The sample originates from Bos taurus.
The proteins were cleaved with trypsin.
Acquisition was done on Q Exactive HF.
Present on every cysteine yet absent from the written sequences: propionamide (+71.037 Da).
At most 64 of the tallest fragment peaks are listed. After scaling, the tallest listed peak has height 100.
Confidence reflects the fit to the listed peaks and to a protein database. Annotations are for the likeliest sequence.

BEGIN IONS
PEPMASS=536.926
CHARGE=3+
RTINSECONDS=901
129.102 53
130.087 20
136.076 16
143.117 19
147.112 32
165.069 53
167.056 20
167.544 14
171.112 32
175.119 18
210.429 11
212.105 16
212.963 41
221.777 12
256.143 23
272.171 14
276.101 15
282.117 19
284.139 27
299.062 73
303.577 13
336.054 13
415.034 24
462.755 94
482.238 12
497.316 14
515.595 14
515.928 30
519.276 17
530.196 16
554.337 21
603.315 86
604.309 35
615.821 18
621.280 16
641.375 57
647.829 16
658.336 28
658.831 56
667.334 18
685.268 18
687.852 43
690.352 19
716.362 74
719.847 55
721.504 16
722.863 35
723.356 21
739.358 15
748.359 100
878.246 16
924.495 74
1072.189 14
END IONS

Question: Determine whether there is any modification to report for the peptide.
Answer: Yes, it has oxidation on M1.

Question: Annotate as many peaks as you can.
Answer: {"175.119": "y1 +R", "272.171": "y2 +P", "497.316": "y4 +PK", "554.337": "y5 +G", "641.375": "y6 +S", "924.495": "y8 +PW", "462.755": "y8(2+)", "603.315": "y11(2+) +SGH", "667.334": "y12(2+) +Q", "276.101": "b2 +M[+15.9949]Q", "685.268": "b6", "658.336": "y12-18(2+)", "658.831": "y12-17(2+)", "722.863": "y13-17(2+)", "530.196": "b5-18", "515.595": "parent-64(3+)", "282.117": "SGH internal"}

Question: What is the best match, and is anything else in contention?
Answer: M[+15.9949]QQSGHPWSGPKPR (99%)

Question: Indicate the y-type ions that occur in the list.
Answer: y1, y2, y4, y5, y6, y8, y11 and y12.

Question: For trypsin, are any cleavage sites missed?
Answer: None present.